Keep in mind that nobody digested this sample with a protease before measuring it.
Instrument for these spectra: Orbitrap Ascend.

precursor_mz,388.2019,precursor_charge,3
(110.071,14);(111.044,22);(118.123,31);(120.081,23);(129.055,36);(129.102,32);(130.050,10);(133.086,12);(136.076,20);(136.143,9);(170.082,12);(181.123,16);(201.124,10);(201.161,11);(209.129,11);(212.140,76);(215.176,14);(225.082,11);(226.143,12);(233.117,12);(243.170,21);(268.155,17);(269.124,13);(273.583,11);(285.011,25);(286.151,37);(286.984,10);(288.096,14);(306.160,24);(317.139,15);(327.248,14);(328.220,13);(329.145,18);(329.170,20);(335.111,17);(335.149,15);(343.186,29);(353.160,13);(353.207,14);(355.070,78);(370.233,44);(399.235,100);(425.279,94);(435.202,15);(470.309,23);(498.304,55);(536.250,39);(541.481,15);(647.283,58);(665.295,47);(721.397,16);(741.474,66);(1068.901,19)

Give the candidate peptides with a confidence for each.
REIVETERM
Est. probability: 99%
Alternative assignments: -

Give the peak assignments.
y2 (306.16); y3 (435.20); y4 (536.25); y5 (665.30); b2 (286.15); b3 (399.24); b4 (498.30); y5-H2O (647.28); b2-NH3 (269.12); a4 (470.31)

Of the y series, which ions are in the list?
y2, y3, y4 and y5.

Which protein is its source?
Pleckstrin homology domain-containing family G member 3 (PLEKHG3, A1L390), residues 99 to 107.

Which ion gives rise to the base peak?
m/z 399.235, ion b3, the first 3 residues (REI), charge 1+.